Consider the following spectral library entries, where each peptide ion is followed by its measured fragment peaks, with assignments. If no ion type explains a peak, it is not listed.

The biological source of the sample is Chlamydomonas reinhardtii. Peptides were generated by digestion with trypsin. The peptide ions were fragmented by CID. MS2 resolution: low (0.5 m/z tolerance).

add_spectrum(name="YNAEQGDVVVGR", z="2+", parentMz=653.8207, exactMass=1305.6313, ms2=[
    (278.2, 30.8, "b_2"),
    (331.2, 38.8, "y_3"),
    (430.3, 53.2, "y_4"),
    (529.3, 27.1, "y_5"),
    (644.7, 100.0, "parent-H2O^2"),
    (701.4, 80.1, "y_7"),
    (702.3, 29.0, "y_7 iso1"),
    (829.5, 74.8, "y_8"),
    (830.5, 31.7, "y_8 iso1"),
    (958.5, 53.6, "y_9 or b_9-H2O"),
    (976.4, 26.4, "b_9"),
    (1029.6, 66.9, "y_10"),
    (1030.5, 43.0, "y_10 iso1"),
    (1075.5, 29.6, "b_10")
])
Probability: 99%

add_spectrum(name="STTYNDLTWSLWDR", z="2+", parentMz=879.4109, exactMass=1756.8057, ms2=[
    (476.4, 32.4, "y_3"),
    (589.5, 31.2, "y_4"),
    (676.6, 95.4, "y_5"),
    (677.6, 19.9, "y_5 iso1"),
    (682.5, 9.3, "b_6"),
    (785.4, 15.3, "y_12^2"),
    (795.5, 12.7, "b_7"),
    (862.5, 100.0, "y_6"),
    (863.6, 24.4, "y_6 iso1"),
    (963.6, 78.5, "y_7"),
    (964.6, 30.6, "y_7 iso1"),
    (1064.5, 21.7, "b_9-H2O"),
    (1076.6, 26.5, "y_8"),
    (1077.6, 10.9, "y_8 iso1"),
    (1082.5, 17.7, "b_9"),
    (1083.5, 8.1, "b_9 iso1"),
    (1151.6, 9.0, "b_10-H2O"),
    (1191.7, 24.5, "y_9"),
    (1192.6, 12.1, "y_9 iso1"),
    (1305.7, 34.5, "y_10"),
    (1306.7, 18.3, "y_10 iso1"),
    (1468.7, 17.2, "b_12 or y_11")
])
Probability: 99%